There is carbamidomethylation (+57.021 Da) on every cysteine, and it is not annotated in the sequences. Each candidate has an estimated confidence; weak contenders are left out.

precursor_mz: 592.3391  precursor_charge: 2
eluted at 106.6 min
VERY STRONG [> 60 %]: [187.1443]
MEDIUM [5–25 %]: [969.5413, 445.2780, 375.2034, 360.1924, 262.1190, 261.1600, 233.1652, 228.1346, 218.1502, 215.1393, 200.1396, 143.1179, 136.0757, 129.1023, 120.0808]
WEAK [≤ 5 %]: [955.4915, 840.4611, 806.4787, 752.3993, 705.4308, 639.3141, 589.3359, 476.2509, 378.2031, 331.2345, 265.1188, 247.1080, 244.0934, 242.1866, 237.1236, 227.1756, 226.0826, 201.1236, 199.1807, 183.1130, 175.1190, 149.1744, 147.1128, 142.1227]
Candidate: TIYTLFNIKA
Conf.: 99%
PTMs: none
Elemental formula: C57H90N12O15
Monoisotopic mass: 1182.6649 Da
Explained intensity: 81%
Bond coverage: 6 of 9
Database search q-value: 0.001
From protein: tRNA dimethylallyltransferase (miaA, Q8R5Z6)
Position in protein: 294-303
Protein's organism: Fusobacterium nucleatum
Neutral mass: 1182.664 Da
Order not fixed by the main ion series: T1-I2, L5-F6, K9-A10
Ion assignments:
218.1502	y2
331.2345	y3
445.2780	y4
705.4308	y6
806.4787	y7
969.5413	y8
215.1393	b2
378.2031	b3
200.1396	y2-H2O
201.1236	y2-NH3
360.1924	b3-H2O
187.1443	a2
228.1346	NI internal
233.1652	LF-CO internal
237.1236	YT-CO internal
242.1866	IK internal
247.1080	YT-H2O internal
261.1600	LF internal
262.1190	FN internal
265.1188	YT internal
375.2034	LFN internal
476.2509	TLFN internal
120.0808	imm F
136.0757	imm Y

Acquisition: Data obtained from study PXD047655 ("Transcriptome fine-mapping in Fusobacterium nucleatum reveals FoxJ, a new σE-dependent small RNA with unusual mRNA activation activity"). This sample is of Fusobacterium nucleatum subsp. nucleatum ATCC 23726 origin. Experimental condition: strain: ATCC 23726; material: cells; genome: NZ_CP028109.1. For digestion, trypsin was used. The measurements used Orbitrap Fusion as the mass spectrometer and HCD for fragmentation.